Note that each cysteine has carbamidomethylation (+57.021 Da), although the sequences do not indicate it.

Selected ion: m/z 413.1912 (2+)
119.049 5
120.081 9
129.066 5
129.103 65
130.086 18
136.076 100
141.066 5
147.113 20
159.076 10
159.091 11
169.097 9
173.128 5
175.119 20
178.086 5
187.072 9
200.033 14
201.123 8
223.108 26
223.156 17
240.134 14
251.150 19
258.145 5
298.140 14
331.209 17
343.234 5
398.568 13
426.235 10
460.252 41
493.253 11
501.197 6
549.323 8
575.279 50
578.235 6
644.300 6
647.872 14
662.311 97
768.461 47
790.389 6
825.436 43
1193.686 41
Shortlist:
1. YSDEGVR [0.99]
PTMs: none
Molecular formula: C34H52N10O14
Calculated mass: 824.3664 Da
Error: +1.7 ppm
Intensity explained: 45%
Cleavages seen: 5 of 6
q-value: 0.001
Observed mass: 824.368 Da
Order not shown by the fragments: G5-V6
Fragment annotation: {"175.12": "y1", "331.21": "y3", "460.25": "y4", "575.28": "y5", "662.31": "y6", "644.30": "y6-H2O", "223.11": "a2", "159.08": "int(EG-CO)", "187.07": "int(EG)", "136.08": "immonium Y"}

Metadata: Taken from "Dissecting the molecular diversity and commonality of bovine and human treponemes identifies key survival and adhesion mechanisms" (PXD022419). Recorded for this sample: organism: Treponema phagedenis; material: cell pellet. Protease: trypsin. Data were collected on Q Exactive.